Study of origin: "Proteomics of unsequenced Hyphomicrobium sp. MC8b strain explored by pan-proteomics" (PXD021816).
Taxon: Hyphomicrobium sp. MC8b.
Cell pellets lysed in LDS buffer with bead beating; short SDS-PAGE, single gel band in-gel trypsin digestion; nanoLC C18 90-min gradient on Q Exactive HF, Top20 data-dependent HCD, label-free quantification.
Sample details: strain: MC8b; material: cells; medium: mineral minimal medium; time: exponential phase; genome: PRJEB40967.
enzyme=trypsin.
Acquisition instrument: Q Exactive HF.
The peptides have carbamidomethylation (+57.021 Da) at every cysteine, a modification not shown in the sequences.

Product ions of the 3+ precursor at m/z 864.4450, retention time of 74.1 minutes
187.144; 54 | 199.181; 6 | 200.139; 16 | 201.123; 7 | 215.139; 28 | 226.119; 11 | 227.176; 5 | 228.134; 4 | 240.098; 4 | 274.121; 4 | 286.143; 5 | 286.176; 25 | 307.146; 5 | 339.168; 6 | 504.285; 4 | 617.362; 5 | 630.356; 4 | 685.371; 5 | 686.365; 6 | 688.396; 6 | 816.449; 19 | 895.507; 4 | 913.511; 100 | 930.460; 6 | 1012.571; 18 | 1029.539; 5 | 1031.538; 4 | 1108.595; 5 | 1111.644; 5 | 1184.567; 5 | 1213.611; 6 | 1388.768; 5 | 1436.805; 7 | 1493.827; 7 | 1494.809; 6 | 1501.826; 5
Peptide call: TIALDAM[+15.9949]GGDHGPEVVVPGAALSLER [good, 90%]
Theoretical neutral mass: 2590.3061 Da
Precursor mass error: +2.7 ppm
Matched intensity: 72%
Bonds covered: 11 of 25
Protein match: Phosphate acyltransferase (plsX, A0A1I7NE80)
Protein positions: 6-31
Peak identities:
187.144  a(2)
201.123  int(LS)
215.139  b(2)
226.119  int(PGA)
286.176  b(3)
504.285  y(4)
617.362  y(5)
688.396  y(6)
816.449  y(8)
895.507  y(9)-H2O
913.511  y(9)
1012.571  y(10)
1111.644  y(11)
1436.805  y(14)
1493.827  y(15)